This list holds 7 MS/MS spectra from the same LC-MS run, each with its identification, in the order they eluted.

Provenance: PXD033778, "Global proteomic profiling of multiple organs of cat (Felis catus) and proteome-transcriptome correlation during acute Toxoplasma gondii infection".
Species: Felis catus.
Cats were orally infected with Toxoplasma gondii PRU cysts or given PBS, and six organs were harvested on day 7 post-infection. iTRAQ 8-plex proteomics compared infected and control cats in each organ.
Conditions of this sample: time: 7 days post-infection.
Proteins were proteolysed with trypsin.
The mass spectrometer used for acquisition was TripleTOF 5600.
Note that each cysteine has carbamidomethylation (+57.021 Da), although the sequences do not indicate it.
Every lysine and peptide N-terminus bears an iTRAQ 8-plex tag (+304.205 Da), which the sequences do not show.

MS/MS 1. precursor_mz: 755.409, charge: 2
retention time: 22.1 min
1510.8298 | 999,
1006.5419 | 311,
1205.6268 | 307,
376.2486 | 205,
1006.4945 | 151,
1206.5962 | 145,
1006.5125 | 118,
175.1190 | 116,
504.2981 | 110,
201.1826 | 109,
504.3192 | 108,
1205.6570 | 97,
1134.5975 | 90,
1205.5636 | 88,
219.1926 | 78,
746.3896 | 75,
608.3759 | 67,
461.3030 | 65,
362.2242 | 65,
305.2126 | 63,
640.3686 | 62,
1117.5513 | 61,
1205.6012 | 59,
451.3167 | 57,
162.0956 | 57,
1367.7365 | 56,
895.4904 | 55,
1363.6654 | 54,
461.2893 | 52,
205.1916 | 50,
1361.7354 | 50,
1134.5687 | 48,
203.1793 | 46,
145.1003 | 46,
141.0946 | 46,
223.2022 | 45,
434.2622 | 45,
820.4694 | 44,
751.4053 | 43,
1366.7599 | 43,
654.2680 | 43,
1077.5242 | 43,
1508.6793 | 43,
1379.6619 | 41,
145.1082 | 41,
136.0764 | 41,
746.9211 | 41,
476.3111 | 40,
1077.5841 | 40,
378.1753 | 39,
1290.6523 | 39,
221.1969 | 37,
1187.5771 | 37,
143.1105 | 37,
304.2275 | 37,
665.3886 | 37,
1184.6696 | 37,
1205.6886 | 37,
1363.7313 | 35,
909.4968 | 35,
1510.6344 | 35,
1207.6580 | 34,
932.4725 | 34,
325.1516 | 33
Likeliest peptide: AQPSASLGVGYR, 90%
Intensity explained: 20%
Protein: RRM domain-containing protein (RBM14, A0ABI8ARP5)
Position in protein: 251-262
Protein's organism: Felis catus
Measured neutral mass: 1508.803 Da
Order not fixed by the main ion series: S4-A5, S6-Y11
Interpreted peaks: 136.0764 Y immonium; 175.1190 y1+; 305.2126 intact tag; 376.2486 b1+; 378.1753 y3-NH3+; 476.3111 a2+; 746.9211 precursor-NH3++; 751.4053 y7+; 909.4968 y9+; 1006.5419 y10+; 1117.5513 y11-NH3+; 1134.5975 y11+

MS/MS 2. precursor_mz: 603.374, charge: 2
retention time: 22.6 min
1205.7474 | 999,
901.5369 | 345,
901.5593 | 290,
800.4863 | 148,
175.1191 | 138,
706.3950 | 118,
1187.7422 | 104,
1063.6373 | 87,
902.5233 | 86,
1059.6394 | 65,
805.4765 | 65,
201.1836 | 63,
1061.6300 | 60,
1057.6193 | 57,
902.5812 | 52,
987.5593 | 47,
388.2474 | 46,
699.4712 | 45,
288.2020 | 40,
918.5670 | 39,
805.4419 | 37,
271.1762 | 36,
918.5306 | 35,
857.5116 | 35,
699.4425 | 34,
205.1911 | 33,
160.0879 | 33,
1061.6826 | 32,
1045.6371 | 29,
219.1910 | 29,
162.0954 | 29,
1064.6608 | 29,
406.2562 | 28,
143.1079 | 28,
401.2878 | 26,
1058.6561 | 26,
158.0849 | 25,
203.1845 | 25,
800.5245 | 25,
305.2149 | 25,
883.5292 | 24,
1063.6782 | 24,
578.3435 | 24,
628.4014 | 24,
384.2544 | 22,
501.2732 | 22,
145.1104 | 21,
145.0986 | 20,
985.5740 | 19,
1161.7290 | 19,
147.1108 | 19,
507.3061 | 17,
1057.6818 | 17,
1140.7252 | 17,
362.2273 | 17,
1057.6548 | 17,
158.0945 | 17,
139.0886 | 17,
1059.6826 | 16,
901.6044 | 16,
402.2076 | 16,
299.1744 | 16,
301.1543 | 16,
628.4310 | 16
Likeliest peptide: TTAQVLIR, 99%
Intensity explained: 53%
Protein: NADP-dependent oxidoreductase domain-containing protein (AKR1B1, A0ABI7WVV1)
Position in protein: 244-251
Protein's organism: Felis catus
Measured neutral mass: 1204.733 Da
Order not fixed by the main ion series: none
Interpreted peaks: 158.0945 y1-NH3+; 175.1191 y1+; 271.1762 y2-NH3+; 288.2020 y2+; 384.2544 y3-NH3+; 401.2878 y3+; 406.2562 b1+; 507.3061 b2+; 578.3435 b3+; 699.4425 y6+; 706.3950 b4+; 800.4863 y7+; 805.4765 b5+; 901.5369 b6-NH3+; 918.5670 b6+; 1205.7474 precursor+

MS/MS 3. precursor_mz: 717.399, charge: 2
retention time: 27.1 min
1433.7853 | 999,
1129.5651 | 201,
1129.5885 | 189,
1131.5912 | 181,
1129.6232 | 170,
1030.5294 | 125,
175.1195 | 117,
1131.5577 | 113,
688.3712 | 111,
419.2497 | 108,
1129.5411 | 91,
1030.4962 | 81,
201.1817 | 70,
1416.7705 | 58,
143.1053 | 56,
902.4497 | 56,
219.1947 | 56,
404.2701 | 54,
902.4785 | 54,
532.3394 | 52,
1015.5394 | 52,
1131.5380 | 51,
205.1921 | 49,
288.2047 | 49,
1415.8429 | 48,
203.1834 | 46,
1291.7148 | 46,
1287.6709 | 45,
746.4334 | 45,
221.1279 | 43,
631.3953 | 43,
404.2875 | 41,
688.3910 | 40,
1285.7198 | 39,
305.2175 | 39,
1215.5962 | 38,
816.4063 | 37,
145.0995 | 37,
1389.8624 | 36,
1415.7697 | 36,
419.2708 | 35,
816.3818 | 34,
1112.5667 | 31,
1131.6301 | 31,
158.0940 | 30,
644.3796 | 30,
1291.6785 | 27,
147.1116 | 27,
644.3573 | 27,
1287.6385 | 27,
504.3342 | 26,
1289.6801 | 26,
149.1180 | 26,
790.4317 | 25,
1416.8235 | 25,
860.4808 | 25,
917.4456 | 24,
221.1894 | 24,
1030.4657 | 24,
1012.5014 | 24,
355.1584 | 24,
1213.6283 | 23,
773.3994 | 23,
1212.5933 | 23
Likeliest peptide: NLVDNITGQR, 90%
Intensity explained: 14%
Protein: Plectin (PYGM, A0ABI7VTX6)
Position in protein: 4687-4696
Protein's organism: Felis catus
Measured neutral mass: 1432.783 Da
Order not fixed by the main ion series: V3-D4, I6-G8
Interpreted peaks: 158.0940 y1-NH3+; 175.1195 y1+; 419.2497 b1+; 532.3394 b2+; 688.3712 y6+; 746.4334 b4+; 860.4808 b5+; 902.4785 y8+; 1015.5394 y9+; 1131.6301 b8+

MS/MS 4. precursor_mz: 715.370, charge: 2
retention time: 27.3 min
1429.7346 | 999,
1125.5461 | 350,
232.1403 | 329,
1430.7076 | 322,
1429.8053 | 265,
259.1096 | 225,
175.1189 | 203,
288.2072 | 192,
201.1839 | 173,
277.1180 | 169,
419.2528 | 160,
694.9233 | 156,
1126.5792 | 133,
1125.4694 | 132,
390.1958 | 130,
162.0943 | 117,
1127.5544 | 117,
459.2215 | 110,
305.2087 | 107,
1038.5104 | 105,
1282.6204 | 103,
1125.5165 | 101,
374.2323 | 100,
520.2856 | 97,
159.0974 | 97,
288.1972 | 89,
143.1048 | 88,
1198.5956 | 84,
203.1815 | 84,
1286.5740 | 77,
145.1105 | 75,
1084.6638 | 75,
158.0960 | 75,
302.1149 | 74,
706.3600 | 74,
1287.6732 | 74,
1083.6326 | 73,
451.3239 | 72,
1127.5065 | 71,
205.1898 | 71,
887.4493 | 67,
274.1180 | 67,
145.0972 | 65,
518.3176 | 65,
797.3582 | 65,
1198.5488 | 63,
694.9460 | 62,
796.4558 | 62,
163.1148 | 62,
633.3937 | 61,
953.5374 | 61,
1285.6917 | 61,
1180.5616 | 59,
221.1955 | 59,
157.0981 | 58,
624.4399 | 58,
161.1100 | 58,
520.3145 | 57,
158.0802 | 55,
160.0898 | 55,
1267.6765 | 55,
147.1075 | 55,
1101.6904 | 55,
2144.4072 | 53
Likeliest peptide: SQIYTWDGR, 90%
Intensity explained: 26%
Protein: Cap-specific mRNA (nucleoside-2'-O-)-methyltransferase 1 (CMTR1, A0ABI7YKI2)
Position in protein: 613-621
Protein's organism: Felis catus
Measured neutral mass: 1428.725 Da
Order not fixed by the main ion series: Q2-I3, T5-D7
Interpreted peaks: 175.1189 y1+; 232.1403 y2+; 633.3937 b3+; 706.3600 precursor-H2O++; 796.4558 b4+; 797.3582 y6+; 1038.5104 y8+; 1198.5956 b7+; 1429.7346 precursor+

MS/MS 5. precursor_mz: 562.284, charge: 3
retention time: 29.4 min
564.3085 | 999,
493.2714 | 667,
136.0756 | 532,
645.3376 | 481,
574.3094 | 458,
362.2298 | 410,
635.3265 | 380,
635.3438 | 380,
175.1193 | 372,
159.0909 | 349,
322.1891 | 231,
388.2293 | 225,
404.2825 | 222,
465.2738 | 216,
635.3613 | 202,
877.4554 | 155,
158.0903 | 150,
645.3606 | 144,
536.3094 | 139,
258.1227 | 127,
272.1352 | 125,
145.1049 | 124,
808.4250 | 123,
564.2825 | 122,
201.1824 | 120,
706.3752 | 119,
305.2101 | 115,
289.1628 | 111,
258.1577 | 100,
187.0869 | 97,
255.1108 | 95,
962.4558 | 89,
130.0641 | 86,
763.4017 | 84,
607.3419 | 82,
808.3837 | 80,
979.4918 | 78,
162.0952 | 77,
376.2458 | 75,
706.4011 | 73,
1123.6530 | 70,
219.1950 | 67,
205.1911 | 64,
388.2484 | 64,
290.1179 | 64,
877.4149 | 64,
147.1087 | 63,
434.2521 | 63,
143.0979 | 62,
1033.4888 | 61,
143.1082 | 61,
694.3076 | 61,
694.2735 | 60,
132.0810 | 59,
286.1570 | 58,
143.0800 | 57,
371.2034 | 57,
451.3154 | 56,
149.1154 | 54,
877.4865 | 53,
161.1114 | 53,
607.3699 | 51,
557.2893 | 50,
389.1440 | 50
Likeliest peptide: GMAAAGNYAWVNR, 99%
Intensity explained: 66%
Protein: RNA-splicing ligase RtcB homolog (RTCB, A0ABI7ZBM5)
Position in protein: 309-321
Protein's organism: Felis catus
Measured neutral mass: 1683.830 Da
Order not fixed by the main ion series: none
Interpreted peaks: 136.0756 Y immonium; 143.0800 AA internal; 158.0903 y1-NH3+; 159.0909 W immonium; 175.1193 y1+; 258.1227 AW internal; 272.1352 y2-NH3+; 289.1628 y2+; 305.2101 intact tag; 362.2298 b1+; 371.2034 y3-NH3+; 388.2293 y3+; 465.2738 a2+; 493.2714 b2+; 536.3094 a3+; 557.2893 y4-NH3+; 564.3085 b3+; 574.3094 y4+; 635.3438 b4+; 645.3376 y5+; 706.3752 b5+; 763.4017 b6+; 808.4250 y6+; 877.4554 b7+; 962.4558 y8-NH3+; 979.4918 y8+; 1033.4888 y9-NH3+

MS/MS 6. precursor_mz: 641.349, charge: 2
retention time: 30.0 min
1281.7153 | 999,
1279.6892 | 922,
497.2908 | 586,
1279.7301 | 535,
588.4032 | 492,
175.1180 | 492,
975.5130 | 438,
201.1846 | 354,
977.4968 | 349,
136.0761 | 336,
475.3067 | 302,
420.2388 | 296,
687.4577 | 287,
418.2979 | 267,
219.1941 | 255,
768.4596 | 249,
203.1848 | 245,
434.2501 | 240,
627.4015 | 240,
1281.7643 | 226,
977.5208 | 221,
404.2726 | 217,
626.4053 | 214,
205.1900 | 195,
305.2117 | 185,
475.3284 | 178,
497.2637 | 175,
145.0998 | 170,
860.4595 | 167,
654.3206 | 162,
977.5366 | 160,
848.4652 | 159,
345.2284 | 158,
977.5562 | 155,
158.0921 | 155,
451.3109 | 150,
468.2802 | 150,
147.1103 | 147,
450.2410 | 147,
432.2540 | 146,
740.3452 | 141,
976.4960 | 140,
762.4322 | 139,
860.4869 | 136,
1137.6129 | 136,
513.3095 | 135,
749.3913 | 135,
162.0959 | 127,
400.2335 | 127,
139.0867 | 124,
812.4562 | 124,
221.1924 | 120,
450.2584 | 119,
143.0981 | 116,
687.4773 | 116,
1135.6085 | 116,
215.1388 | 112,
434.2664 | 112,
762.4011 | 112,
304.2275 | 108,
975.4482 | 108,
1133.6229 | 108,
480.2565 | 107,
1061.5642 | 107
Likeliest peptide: EVLADFQR, 90%
Intensity explained: 10%
Protein: Leprecan-like alpha-helical domain-containing protein (CRTAP, A0ABI7WC97)
Position in protein: 137-144
Protein's organism: Felis catus
Measured neutral mass: 1280.683 Da
Order not fixed by the main ion series: L3-D5, F6-Q7
Interpreted peaks: 158.0921 y1-NH3+; 175.1180 y1+; 305.2117 intact tag; 434.2501 b1+; 450.2410 y3+; 749.3913 y6+; 848.4652 y7+

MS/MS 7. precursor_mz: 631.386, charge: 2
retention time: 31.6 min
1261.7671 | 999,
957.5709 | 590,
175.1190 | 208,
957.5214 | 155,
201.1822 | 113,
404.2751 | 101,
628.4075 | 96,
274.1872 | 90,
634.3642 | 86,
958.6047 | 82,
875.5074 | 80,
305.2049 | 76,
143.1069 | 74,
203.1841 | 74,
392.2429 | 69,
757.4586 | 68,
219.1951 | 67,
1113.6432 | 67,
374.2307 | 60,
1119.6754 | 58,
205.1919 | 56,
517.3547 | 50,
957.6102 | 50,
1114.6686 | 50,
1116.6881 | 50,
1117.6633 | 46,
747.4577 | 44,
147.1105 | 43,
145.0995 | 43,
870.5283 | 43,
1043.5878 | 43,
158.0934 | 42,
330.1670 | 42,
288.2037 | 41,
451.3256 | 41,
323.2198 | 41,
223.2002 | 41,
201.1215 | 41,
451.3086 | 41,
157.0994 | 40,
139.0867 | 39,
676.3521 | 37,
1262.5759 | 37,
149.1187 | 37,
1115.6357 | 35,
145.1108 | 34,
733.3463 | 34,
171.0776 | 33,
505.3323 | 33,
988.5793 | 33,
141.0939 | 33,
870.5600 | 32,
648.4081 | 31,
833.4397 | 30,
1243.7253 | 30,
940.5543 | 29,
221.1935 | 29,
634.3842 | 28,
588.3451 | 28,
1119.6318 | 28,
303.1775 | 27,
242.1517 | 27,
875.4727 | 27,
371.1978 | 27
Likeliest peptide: SIELQLVR, 99%
Intensity explained: 39%
Protein: VPS26 endosomal protein sorting factor C (VPS26C, A0ABI7Y4C7)
Position in protein: 208-215
Protein's organism: Felis catus
Measured neutral mass: 1260.757 Da
Order not fixed by the main ion series: none
Interpreted peaks: 158.0934 y1-NH3+; 175.1190 y1+; 274.1872 y2+; 392.2429 b1+; 505.3323 b2+; 628.4075 y5+; 634.3642 b3+; 747.4577 b4+; 757.4586 y6+; 870.5283 y7+; 875.5074 b5+; 988.5793 b6+; 1261.7671 precursor+